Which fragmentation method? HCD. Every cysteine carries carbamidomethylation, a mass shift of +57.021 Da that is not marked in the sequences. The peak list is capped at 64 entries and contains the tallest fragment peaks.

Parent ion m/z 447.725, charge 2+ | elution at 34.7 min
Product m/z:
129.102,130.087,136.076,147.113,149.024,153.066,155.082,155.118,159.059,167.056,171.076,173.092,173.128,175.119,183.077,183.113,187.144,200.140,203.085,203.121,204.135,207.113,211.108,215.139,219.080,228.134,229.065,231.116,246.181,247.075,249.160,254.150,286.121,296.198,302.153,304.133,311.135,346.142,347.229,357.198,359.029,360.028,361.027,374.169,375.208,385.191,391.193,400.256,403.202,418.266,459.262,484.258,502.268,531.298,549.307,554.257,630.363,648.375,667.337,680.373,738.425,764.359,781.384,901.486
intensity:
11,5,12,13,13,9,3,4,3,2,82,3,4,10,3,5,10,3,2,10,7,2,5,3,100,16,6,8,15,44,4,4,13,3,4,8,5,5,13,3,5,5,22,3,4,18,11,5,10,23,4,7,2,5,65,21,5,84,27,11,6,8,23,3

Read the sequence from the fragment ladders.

Taking the precursor at m/z 447.725 with its charge of 2+, we get a neutral mass of 893.435 Da.

The y ladder begins at 19.018 (water plus a proton) and is read from the C-terminus:
y1 147.113: +128.095 = K
y2 246.181: +99.068 = V
y3 347.229: +101.048 = T
y4 418.266: +71.037 = A
y5 549.307: +131.041 = M
y6 648.375: +99.068 = V
Going from the last y ion to the whole peptide (MH+): 246.07 = a gap that could be D + M

We read the b series from the N-terminus, starting from a proton (1.007):
b2 247.075: +246.068 = a gap that could be D + M
b3 346.142: +99.067 = V

The steps fix [gap 246.068]VMATVK, where a mass stands for residues that they leave open.

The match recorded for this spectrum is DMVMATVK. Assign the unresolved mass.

246.068 Da is DM, whose residues add up to 246.067.
The whole peptide comes to 893.435 Da, against 893.435 measured.

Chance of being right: 0.99
Fragment assignments:
- y1-H2O, 129.102
- y1-NH3, 130.087
- y1, 147.113
- int AT-H2O, 155.082
- int AT, 173.092
- int MA, 203.085
- int MV-CO, 203.121
- a2, 219.080
- b2-H2O, 229.065
- int MV, 231.116
- y2, 246.181
- b2, 247.075
- int MAT-H2O, 286.121
- int VMA, 302.153
- int MAT, 304.133
- b3, 346.142
- y3, 347.229
- y4-H2O, 400.256
- int VMAT, 403.202
- y4, 418.266
- y5-H2O, 531.298
- y5, 549.307
- y6-H2O, 630.363
- y6, 648.375